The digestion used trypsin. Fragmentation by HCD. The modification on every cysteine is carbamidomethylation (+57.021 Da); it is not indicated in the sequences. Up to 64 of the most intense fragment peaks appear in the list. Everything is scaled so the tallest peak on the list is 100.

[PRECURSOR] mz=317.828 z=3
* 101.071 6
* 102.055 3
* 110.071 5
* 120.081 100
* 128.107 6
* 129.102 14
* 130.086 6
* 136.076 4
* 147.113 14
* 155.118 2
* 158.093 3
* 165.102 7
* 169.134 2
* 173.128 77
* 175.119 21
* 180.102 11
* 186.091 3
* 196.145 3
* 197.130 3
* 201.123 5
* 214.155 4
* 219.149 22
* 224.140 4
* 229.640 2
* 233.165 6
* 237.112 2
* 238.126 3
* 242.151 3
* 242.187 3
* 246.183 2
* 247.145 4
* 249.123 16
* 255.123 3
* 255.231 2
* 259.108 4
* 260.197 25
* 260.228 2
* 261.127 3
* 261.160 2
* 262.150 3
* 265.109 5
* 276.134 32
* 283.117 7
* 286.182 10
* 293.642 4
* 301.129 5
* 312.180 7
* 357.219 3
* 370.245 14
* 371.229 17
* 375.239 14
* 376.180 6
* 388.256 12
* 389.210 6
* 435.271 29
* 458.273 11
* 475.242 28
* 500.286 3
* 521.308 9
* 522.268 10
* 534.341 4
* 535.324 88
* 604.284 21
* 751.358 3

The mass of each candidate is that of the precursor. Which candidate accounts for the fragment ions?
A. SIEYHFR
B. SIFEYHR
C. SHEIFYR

Answer: B
Matched b and y ions stand at 4 for A, 8 for B and 1 for C.

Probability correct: 0.95
Annotation: y1 175.119; y2 312.180; y3 475.242; y3++ 238.126; y4 604.284; y5 751.358; y5++ 376.180; b2 201.123; y1-NH3 158.093; y4-H2O++ 293.642; a2 173.128; Imm-E 102.055; Imm-H 110.071; Imm-F 120.081; Imm-Y 136.076